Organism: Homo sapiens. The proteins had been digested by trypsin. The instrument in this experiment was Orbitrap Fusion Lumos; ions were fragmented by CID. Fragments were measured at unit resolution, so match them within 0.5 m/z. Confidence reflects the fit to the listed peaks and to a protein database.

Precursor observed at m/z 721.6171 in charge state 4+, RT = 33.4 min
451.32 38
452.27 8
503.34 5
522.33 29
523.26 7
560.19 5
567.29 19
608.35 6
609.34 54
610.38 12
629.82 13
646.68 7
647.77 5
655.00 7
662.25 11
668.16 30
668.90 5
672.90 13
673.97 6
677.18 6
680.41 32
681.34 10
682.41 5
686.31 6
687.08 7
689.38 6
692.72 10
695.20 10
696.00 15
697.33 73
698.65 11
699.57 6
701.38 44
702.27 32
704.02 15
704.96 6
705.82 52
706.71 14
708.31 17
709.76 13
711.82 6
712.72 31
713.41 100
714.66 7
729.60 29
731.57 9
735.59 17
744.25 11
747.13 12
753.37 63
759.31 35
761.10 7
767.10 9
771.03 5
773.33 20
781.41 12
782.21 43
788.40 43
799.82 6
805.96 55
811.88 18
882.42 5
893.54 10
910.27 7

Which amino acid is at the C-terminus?
That is lysine (K).

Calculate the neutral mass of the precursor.
2882.439 Da, found by subtracting 1.00728 from the m/z and multiplying the difference by 4.

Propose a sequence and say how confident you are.
- (+304.21)-M(+15.99)DPASSGEGRPVSGHTDTTASAK(+304.21) [high]

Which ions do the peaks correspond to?
| m/z | ion |
|---|---|
| 451.32 | y1 |
| 522.33 | y2 |
| 523.26 | y2+i |
| 567.29 | b2 |
| 609.34 | y3 |
| 610.38 | y3+i |
| 680.41 | y4 |
| 681.34 | y4+i |
| 753.37 | b12(2+) |
| 759.31 | b20(3+) |
| 781.41 | y5 |
| 788.40 | y13(2+) |
| 882.42 | y6 |
| 893.54 | b15(2+) |

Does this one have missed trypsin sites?
Zero.